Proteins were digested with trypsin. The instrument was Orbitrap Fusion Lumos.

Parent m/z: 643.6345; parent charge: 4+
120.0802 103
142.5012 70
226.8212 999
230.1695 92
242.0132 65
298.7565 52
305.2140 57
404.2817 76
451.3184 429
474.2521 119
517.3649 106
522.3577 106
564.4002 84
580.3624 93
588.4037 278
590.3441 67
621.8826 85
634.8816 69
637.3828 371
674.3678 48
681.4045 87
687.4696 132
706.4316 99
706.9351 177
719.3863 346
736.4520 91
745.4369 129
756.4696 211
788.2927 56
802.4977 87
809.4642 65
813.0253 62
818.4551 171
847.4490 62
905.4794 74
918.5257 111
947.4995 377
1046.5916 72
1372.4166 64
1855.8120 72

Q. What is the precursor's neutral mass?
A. It is 2570.509 Da, since (m/z − 1.00728) × 4 gives that value.

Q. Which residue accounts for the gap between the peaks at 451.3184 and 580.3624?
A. The residue mass of glutamine (Q) with deamidation is 129.0426, which matches the gap of 129.0440.

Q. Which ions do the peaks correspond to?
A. 451.32: y1, 580.36: y2, 681.40: y3, 621.88: y5(2+), 706.94: y7(2+), 756.47: y8(2+), 404.28: b1, 590.34: b3, 719.39: b4, 818.46: b5, 947.50: b6, 305.21: cleaved tag

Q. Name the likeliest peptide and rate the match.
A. (tmtpro)-VGEEVEIVGIK(tmtpro)ETQ(deam)K(tmtpro) (very strong)

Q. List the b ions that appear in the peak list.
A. b1, b3, b4, b5 and b6.